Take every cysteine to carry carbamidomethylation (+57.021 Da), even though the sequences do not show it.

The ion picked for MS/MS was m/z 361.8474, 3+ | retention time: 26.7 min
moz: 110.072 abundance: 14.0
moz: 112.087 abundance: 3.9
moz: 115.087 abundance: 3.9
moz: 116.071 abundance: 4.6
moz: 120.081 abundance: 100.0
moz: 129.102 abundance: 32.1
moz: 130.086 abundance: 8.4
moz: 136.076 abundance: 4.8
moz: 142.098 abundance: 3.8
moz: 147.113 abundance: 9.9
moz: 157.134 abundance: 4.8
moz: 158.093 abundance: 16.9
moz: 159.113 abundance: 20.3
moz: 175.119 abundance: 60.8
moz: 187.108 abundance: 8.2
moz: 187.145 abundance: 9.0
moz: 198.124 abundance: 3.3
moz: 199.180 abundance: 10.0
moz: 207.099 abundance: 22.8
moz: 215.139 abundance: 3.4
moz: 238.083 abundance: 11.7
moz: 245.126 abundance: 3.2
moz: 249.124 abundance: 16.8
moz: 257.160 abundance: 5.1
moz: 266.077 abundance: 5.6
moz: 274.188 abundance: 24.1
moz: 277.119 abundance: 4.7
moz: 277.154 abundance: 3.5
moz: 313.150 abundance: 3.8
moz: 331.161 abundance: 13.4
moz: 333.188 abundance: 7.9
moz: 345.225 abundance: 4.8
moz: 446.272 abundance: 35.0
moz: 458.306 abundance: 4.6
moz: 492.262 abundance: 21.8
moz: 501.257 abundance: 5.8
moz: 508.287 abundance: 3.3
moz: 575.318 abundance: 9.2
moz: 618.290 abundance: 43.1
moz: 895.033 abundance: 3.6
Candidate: KSDFNMSVR, 98%
Modifications: none
Calculated mass: 1082.5179 Da
Backbone bonds with an ion: 4 of 8
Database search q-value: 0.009
From protein: Uncharacterized protein (TPE_0042, S5ZR86)
Position in protein: 14-22
Residues the ladder does not order: K1-D3, F4-N5, M6-S7
Peaks accounted for: R-NH3 immonium = 112.087, F immonium = 120.081, y(1)-NH3 = 158.093, int. SV-CO = 159.113, y(1) = 175.119, int. SV = 187.108, b(2)-H2O = 198.124, y(2)-NH3 = 257.160, y(2) = 274.188, b(3)-H2O = 313.150, b(3) = 331.161, y(4) = 492.262

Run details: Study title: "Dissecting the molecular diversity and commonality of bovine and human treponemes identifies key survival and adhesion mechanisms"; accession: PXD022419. Recorded for this sample: organism: Treponema pedis; material: cell pellet. Proteins were proteolysed with trypsin. Instrument for these spectra: Q Exactive.